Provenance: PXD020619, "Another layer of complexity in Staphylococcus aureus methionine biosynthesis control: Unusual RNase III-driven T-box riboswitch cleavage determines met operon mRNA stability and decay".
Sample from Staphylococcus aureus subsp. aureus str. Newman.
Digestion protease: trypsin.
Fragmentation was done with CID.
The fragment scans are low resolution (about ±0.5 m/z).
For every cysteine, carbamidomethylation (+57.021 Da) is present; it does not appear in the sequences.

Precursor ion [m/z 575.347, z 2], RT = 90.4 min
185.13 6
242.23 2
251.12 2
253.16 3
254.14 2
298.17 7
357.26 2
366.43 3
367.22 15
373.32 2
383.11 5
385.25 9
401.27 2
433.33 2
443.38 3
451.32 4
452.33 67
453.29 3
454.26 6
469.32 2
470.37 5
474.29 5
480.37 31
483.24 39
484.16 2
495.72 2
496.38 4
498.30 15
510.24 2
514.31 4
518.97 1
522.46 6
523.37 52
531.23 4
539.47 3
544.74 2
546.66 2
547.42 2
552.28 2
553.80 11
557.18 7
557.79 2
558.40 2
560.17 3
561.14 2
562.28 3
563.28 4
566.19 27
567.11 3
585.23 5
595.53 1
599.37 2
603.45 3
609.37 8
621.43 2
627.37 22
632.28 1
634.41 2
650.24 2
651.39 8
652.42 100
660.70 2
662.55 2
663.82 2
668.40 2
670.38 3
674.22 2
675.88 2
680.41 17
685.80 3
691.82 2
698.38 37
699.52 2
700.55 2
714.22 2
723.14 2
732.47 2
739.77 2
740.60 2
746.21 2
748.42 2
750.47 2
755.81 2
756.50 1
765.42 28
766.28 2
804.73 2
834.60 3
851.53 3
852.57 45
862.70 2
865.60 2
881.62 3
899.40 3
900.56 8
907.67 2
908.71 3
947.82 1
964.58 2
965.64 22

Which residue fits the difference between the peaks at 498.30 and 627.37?
Taking the difference yields 129.07, in agreement with glutamate (E), residue mass 129.04.

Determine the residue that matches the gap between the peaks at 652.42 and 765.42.
The peaks are 113.00 apart, matching leucine or isoleucine (L/I) with residue mass 113.08.

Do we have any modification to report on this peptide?
The answer is yes: a heavy SILAC label on R11.

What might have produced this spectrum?
- AILSLEAPIGR[Label:13C(6)15N(4)] - confident

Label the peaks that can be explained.
y2+ 242.23 | b3+ 298.17 | b4-H2O+ 367.22 | b4+ 385.25 | y4+ 452.33 | y4+ isotope 453.29 | a5+ 470.37 | b5-H2O+ 480.37 | y9++ 483.24 | b5+ 498.30 | y5+ 523.37 | precursor-H2O++ 566.19 | b6-H2O+ 609.37 | b6+ 627.37 | y6-H2O+ 634.41 | y6+ 652.42 | a7+ 670.38 | b7-H2O+ 680.41 | b7+ 698.38 | b7+ isotope 699.52 | y7-NH3+ 748.42 | y7+ 765.42 | y7+ isotope 766.28 | y8+ 852.57 | y9+ or b10+ 965.64

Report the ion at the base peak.
Ion: y6+. m/z: 652.42. Corresponds to the last 6 residues (EAPIGR), charge 1+.

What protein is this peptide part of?
Pyruvate dehydrogenase E1 component subunit beta (pdhB, P0A0A3), residues 281 to 291; number of other genes with the same peptide: 2.

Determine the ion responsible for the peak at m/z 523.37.
The ion y5+ gives the peak at m/z 523.37; it corresponds to the last 5 residues (APIGR), charge 1+.